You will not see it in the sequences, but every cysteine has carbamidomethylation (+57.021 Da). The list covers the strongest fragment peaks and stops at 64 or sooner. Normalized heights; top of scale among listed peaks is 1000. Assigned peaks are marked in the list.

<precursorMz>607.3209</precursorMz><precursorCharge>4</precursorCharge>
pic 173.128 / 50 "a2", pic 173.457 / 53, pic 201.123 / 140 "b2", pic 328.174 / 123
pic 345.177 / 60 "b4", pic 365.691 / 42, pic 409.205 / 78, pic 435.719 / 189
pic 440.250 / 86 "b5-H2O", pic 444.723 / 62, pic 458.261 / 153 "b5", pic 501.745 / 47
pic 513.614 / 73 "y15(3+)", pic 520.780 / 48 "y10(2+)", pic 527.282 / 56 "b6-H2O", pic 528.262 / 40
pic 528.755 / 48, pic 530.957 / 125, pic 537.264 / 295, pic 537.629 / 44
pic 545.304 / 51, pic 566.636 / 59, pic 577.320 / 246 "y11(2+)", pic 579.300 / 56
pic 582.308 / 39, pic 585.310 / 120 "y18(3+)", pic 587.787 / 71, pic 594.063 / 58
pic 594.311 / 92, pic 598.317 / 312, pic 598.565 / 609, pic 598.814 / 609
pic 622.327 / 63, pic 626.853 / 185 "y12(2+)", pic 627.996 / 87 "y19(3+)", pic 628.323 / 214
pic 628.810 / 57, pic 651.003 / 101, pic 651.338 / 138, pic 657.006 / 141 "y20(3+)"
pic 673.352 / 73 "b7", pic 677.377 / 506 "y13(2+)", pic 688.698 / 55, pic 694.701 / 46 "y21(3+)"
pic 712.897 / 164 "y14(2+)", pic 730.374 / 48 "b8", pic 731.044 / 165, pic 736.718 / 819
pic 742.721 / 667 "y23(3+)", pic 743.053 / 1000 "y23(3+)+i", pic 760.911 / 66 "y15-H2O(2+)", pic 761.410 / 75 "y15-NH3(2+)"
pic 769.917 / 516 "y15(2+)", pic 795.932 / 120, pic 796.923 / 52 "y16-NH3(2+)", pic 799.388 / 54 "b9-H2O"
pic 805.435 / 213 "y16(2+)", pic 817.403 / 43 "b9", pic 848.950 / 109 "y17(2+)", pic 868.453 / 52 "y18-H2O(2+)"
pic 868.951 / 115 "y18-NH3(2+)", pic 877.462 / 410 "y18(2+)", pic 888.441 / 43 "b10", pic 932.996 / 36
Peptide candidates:
* SLGSLSQGSANATVLDVAQTGGHKK (very high, 99%)
Elemental formula: C101H172N32O37 | Monoisotopic mass: 2425.2561 Da | Explained intensity: 54% | Bonds covered: 13 of 24 | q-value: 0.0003 | Protein: Rap guanine nucleotide exchange factor 2 (Rapgef2, Q8CHG7) | Order not fixed by the main ion series: S1-L2, G3-S4, D16-K25

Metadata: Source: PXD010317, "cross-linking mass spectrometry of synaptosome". The sample was prepared from Mus musculus. The protease here was trypsin. Instrument: LTQ Orbitrap Elite (fragmentation by CID).